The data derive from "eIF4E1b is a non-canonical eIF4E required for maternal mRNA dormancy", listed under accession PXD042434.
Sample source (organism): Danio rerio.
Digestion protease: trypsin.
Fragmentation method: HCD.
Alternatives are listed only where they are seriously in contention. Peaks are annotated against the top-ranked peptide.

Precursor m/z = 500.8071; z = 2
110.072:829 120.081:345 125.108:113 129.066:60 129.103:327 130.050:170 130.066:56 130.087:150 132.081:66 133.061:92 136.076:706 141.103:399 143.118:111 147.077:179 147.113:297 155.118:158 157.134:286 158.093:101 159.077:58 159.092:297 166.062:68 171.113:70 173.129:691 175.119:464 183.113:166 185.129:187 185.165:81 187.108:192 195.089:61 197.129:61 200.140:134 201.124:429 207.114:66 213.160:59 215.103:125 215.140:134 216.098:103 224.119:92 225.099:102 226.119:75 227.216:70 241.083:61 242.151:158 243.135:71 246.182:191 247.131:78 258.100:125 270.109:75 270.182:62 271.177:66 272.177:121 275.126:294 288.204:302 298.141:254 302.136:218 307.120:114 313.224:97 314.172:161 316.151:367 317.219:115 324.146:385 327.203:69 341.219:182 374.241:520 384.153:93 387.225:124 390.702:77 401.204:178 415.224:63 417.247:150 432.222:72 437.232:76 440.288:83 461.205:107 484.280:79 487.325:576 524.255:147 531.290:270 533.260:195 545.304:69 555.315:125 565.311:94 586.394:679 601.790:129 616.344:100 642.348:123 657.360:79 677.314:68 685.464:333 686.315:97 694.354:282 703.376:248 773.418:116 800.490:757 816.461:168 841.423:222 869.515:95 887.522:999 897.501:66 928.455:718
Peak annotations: 147.113 y1 +K, 246.182 y2 +V, 317.219 y3 +A, 374.241 y4 +G, 487.325 y5 +I, 586.394 y6 +V, 685.464 y7 +V, 800.490 y8 +D, 887.522 y9 +S, 201.124 b2 +LS, 316.151 b3 +D, 415.224 b4 +V, 129.103 y1-H2O, 130.087 y1-NH3, 869.515 y9-H2O, 183.113 b2-H2O, 298.141 b3-H2O, 173.129 a2, 387.225 a4, 242.151 internal-IGA, 270.182 internal-VIG, 302.136 internal-SDV, 314.172 internal-DVV, 341.219 internal-VIGA, 401.204 internal-SDVV
Leading candidate: LSDVVIGAVK - firm
Modifications: none
Backbone bonds with an ion: 9 of 9
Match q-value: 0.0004
Species: Danio rerio
Observed mass: 999.600 Da
Residues whose order the peaks leave open: none
Likely co-fragmented peptide: IWHHSFYNELR (3+, m/z 501.25): 175.119 y1, 288.204 y2, 417.247 y3, 437.232 b3, 531.290 y4, 694.354 y5, 841.423 y6, 928.455 y7